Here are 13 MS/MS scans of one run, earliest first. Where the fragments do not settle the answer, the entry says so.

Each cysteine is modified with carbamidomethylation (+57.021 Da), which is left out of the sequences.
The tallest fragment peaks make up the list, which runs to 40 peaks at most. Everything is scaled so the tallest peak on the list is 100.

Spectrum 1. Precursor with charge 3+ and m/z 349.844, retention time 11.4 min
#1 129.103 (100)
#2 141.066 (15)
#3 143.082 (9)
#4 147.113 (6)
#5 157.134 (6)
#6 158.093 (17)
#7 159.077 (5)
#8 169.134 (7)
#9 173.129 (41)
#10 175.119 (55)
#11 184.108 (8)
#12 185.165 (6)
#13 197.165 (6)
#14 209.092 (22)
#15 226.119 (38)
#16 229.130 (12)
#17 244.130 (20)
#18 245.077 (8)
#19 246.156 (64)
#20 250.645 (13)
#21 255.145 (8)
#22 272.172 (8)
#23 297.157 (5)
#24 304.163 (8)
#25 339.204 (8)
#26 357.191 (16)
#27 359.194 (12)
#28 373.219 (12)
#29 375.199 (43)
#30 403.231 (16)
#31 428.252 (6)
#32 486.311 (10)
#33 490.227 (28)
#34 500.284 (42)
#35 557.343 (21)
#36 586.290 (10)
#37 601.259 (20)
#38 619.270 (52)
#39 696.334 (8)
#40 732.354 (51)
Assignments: 158.093 = y1-NH3 | 159.077 = a2 | 175.119 = y1 | 229.130 = y2-NH3 | 244.130 = int(DK) | 245.077 = int(ED) | 246.156 = y2 | 297.157 = b3-H2O | 357.191 = y3-H2O | 375.199 = y3 | 428.252 = b4 | 490.227 = y4 | 601.259 = y5-H2O | 619.270 = y5 | 732.354 = y6
Best match: ADKIEDEAR with an M+1 precursor, probability 99%

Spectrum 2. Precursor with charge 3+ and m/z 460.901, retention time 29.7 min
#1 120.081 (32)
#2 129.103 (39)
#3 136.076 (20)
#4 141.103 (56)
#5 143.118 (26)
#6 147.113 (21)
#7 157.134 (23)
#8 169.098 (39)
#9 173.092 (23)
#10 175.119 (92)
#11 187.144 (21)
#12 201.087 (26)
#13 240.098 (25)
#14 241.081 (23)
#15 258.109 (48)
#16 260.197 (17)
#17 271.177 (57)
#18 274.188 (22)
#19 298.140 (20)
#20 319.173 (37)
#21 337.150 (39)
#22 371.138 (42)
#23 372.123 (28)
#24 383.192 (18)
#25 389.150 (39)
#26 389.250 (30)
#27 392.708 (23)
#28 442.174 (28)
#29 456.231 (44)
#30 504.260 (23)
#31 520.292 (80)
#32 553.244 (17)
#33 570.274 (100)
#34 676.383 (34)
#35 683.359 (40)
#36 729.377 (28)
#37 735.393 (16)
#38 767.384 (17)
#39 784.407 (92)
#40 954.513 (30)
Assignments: 141.103 = a2 | 169.098 = b2 | 173.092 = int(AE-CO) | 175.119 = y1 | 201.087 = int(AE) | 298.140 = b3 | 319.173 = y3 | 392.708 = y7 2+ | 456.231 = y4 | 553.244 = y5-NH3 | 570.274 = y5 | 683.359 = y6 | 767.384 = y7-NH3 | 784.407 = y7 | 954.513 = y9
Best match: PAEEGITINHSGR, probability 99%

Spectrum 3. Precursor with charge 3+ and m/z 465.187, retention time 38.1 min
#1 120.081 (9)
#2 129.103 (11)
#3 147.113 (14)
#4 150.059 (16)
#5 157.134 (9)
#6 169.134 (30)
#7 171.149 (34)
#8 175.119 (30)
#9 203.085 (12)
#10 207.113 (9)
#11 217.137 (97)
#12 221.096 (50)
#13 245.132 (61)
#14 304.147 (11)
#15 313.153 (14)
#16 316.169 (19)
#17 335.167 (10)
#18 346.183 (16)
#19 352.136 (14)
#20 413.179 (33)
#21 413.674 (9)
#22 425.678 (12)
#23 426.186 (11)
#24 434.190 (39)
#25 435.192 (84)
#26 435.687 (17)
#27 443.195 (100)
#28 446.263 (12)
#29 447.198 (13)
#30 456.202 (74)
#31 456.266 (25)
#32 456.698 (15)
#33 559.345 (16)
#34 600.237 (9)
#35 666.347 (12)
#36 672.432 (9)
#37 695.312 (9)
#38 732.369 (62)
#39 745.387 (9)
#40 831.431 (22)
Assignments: none
Best match: no peptide assigned

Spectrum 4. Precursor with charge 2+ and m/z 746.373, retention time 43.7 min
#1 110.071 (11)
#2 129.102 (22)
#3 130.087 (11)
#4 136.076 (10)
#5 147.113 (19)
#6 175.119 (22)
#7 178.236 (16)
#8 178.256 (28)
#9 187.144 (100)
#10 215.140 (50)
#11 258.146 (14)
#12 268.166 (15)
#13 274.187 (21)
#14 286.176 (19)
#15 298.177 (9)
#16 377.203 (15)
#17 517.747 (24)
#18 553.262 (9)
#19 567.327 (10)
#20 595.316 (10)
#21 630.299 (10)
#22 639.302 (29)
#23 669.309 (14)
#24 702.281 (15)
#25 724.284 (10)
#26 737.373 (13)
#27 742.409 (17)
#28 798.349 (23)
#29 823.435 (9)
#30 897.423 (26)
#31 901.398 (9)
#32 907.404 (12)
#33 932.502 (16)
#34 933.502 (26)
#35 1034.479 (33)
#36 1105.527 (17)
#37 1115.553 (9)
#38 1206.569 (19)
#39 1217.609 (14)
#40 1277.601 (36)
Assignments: 110.071 = imm H | 129.102 = y1-H2O | 130.087 = y1-NH3 | 136.076 = imm Y | 147.113 = y1 | 187.144 = a2 | 215.140 = b2 | 258.146 = y2-H2O | 268.166 = b3-H2O | 286.176 = b3 | 377.203 = y3 | 517.747 = y8 2+ | 553.262 = y9 2+ | 567.327 = a6 | 595.316 = b6 | 630.299 = y11-H2O 2+ | 639.302 = y11 2+ | 669.309 = y5 | 737.373 = p-H2O 2+ | 798.349 = y6 | 823.435 = b8 | 897.423 = y7 | 1034.479 = y8 | 1105.527 = y9 | 1115.553 = b10 | 1206.569 = y10 | 1277.601 = y11
Best match: TIATAHVEYETEK, probability 99%

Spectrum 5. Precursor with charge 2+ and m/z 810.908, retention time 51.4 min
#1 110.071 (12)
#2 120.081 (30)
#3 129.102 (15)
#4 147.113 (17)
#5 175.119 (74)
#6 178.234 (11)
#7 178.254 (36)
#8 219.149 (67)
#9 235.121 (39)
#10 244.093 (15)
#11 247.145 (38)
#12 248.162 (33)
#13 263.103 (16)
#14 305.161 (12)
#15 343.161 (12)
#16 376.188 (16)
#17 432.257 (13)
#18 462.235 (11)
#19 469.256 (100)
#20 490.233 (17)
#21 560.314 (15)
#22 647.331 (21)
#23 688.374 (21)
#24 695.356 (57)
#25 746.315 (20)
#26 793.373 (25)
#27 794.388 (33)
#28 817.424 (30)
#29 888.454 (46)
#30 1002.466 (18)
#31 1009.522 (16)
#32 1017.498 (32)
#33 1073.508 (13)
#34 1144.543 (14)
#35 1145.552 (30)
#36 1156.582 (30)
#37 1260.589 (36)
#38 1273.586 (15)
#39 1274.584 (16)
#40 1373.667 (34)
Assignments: 110.071 = imm H | 120.081 = imm F | 129.102 = y1-H2O | 147.113 = y1 | 248.162 = y2 | 647.331 = y11 2+ | 1002.466 = b9 | 1009.522 = y9 | 1073.508 = b10 | 1144.543 = b11 | 1156.582 = y10 | 1273.586 = b12 | 1274.584 = b12 M+1 | 1373.667 = y12-NH3
Best match: GATPHFEYVAAEVTK with an M+1 precursor, probability 99%
Probably mixed in: FVLDQEAEQQGTVR (2+, m/z 810.40): 175.119 = y1 | 247.145 = b2 | 432.257 = y4 | 560.314 = y5 | 688.374 = y6 | 888.454 = y8 | 1017.498 = y9 | 1145.552 = y10 | 1260.589 = y11

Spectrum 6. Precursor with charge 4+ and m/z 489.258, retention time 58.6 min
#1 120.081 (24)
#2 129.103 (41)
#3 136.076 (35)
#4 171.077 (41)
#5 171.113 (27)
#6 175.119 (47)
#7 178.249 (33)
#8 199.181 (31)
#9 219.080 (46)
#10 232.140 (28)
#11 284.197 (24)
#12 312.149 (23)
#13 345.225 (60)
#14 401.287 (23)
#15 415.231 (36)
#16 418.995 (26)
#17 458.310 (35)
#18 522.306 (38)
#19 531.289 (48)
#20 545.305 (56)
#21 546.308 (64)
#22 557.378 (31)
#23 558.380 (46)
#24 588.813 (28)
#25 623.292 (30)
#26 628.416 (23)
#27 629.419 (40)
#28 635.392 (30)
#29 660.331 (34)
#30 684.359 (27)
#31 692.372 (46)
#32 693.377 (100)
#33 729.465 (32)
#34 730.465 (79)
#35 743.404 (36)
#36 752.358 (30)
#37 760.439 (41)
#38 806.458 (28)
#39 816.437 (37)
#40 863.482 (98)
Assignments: 175.119 = y1 | 232.140 = y2 | 345.225 = y3 | 531.289 = y5 | 588.813 = b12-H2O 2+ | 660.331 = y6 | 760.439 = b7-NH3
Best match: KVVEIAHAMGASVEGELGR with an M+1 precursor, probability 90%

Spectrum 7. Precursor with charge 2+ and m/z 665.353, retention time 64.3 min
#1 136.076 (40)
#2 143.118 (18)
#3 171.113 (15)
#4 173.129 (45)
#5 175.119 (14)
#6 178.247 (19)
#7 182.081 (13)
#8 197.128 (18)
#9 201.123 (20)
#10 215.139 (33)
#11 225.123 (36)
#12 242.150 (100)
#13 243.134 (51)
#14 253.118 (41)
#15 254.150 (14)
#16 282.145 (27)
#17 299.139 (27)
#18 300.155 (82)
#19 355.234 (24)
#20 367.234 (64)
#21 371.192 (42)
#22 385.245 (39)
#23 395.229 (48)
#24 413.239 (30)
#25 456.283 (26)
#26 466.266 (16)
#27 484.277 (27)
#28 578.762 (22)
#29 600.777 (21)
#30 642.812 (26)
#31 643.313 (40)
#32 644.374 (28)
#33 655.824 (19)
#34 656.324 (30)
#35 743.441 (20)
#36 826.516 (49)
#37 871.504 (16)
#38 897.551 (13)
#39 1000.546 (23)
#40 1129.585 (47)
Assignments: 143.118 = imm K(ac) | 173.129 = a2 | 175.119 = y1 | 201.123 = b2 | 644.374 = y5 | 743.441 = y6 | 871.504 = y7 | 1000.546 = y8 | 1129.585 = y9
Best match: TVEEQVK(+42.01)DLAR, probability 85%

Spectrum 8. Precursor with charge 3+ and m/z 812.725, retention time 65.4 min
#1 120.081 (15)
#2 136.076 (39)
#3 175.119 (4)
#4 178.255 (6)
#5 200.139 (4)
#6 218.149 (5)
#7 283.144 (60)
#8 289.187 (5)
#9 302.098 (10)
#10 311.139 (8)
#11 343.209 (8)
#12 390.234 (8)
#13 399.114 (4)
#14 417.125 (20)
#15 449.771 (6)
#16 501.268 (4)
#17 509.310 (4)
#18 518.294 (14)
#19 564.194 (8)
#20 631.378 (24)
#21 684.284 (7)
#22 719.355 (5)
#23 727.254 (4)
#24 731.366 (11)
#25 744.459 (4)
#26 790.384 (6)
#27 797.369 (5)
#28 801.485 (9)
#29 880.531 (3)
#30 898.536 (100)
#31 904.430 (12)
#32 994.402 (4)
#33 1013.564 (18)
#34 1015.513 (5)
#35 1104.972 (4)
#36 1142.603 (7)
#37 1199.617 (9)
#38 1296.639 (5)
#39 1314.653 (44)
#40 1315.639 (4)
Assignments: 175.119 = y1 | 719.355 = y6 | 790.384 = y7 | 904.430 = y8
Best match: VGDQVVHTAAEGN(+0.98)GPVNAMDNALR, probability 50%

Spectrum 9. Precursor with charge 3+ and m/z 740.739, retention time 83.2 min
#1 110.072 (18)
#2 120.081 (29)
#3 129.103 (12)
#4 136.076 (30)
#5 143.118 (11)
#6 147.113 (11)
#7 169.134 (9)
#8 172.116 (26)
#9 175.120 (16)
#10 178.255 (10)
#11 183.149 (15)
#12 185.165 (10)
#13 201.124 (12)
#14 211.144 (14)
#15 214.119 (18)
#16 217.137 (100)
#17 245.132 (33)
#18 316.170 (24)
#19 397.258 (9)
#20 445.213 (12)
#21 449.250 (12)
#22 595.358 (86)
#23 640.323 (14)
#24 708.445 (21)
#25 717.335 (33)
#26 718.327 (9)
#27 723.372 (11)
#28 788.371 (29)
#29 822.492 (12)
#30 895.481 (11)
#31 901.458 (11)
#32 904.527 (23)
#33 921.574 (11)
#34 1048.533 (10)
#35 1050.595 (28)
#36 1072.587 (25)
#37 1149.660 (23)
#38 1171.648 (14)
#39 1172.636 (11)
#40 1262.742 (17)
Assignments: 110.072 = imm H | 129.103 = y1-H2O | 147.113 = y1 | 183.149 = int(IP-CO) | 211.144 = int(IP) | 214.119 = int(NV) | 217.137 = a2 | 245.132 = b2 | 316.170 = b3 | 397.258 = y3 | 449.250 = int(IPTH) | 595.358 = y5 | 708.445 = y6 | 904.527 = y8-NH3 | 1050.595 = y9 | 1149.660 = y10 | 1262.742 = y11
Best match: MIAAAATGGDVLVENVIPTHLK, probability 90%

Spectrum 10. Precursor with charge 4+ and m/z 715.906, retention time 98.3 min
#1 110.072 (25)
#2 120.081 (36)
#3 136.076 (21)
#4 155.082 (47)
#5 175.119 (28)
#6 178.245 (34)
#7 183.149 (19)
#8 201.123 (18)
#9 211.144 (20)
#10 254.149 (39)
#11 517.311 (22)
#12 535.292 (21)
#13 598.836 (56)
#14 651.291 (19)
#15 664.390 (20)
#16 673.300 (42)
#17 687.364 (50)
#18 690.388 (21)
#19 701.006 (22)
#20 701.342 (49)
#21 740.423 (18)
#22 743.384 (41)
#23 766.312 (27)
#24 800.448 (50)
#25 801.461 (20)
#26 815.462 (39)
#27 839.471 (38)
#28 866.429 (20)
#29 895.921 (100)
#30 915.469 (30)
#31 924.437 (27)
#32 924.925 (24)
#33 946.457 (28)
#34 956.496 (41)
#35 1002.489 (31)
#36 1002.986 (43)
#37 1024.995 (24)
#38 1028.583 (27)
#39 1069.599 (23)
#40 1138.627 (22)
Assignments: 110.072 = imm H | 120.081 = b2-NH3 2+ | 535.292 = b9 2+ | 690.388 = y14 2+ | 743.384 = b6 | 839.471 = y17 2+ | 866.429 = y8-NH3 | 956.496 = b8 | 1069.599 = b9 | 1138.627 = y11
Best match: VREPFNVNLLAQVAAVAALKDEAHVGK with an M+1 precursor, probability 60%

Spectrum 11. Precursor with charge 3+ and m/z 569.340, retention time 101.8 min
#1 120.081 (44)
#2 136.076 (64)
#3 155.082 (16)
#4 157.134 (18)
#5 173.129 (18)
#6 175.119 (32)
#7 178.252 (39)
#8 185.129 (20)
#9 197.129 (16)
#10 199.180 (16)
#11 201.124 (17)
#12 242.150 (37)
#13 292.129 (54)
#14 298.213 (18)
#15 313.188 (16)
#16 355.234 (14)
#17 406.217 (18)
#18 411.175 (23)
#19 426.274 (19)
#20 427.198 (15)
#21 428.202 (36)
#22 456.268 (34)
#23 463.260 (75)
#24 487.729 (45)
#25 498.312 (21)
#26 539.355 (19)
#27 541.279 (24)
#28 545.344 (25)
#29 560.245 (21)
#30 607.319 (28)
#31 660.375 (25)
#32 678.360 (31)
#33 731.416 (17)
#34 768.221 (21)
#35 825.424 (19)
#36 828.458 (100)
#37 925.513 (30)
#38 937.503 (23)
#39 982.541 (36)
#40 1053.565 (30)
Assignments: 155.082 = int(GP) | 157.134 = int(LA-CO) | 175.119 = y1 | 185.129 = int(LA) | 242.150 = b3 | 298.213 = int(LAL) | 355.234 = b4 | 406.217 = y8-NH3 2+ | 426.274 = b5 | 463.260 = y9 2+ | 539.355 = b6 | 545.344 = y5 | 660.375 = y6 | 731.416 = y7 | 828.458 = y8 | 925.513 = y9 | 982.541 = y10 | 1053.565 = y11
Best match: AAVLALLAGPPADSGLIR with an M+1 precursor, probability 99%

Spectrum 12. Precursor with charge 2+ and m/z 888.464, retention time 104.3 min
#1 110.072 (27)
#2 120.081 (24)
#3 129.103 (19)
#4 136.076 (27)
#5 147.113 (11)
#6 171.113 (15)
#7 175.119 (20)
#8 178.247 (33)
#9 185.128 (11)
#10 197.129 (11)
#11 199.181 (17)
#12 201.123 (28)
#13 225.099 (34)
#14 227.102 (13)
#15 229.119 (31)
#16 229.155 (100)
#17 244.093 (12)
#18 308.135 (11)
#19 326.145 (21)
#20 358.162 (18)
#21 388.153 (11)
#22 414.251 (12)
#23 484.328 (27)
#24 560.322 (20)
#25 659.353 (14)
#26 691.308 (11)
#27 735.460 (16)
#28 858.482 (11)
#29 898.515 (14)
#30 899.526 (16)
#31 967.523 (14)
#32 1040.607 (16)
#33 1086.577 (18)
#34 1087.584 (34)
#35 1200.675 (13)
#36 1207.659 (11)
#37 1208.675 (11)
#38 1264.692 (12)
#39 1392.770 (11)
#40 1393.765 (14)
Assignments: 120.081 = imm F | 129.103 = y1-H2O | 147.113 = y1 | 201.123 = a2 | 229.119 = b2 | 229.155 = y2-NH3 | 358.162 = b3 | 560.322 = y4 | 898.515 = y8 | 899.526 = y8 M+1 | 1086.577 = y10 | 1087.584 = y10 M+1
Best match: VEEFAIGMGPALWQVK with an M+1 precursor, probability 90%

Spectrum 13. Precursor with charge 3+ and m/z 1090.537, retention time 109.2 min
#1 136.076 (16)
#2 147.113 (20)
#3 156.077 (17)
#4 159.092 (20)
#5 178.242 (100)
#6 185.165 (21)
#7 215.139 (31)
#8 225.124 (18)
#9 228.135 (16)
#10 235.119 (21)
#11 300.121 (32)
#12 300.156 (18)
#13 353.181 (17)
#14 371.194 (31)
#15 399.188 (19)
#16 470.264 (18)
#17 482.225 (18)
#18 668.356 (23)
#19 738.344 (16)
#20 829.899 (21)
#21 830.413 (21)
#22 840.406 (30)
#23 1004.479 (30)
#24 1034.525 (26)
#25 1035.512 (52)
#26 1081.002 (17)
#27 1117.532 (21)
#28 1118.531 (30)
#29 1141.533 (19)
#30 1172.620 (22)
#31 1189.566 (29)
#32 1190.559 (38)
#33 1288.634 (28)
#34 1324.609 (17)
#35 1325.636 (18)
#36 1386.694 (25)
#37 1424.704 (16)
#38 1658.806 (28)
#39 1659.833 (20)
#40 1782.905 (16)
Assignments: none
Best match: none found

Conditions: Organism(s): Moorella thermoacetica ATCC 39073. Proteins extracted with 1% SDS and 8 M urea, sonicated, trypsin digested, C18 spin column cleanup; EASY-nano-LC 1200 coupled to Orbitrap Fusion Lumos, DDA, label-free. Digestion of the proteins employed trypsin. Peptides were fragmented with HCD and the spectra were recorded on Orbitrap Fusion Lumos.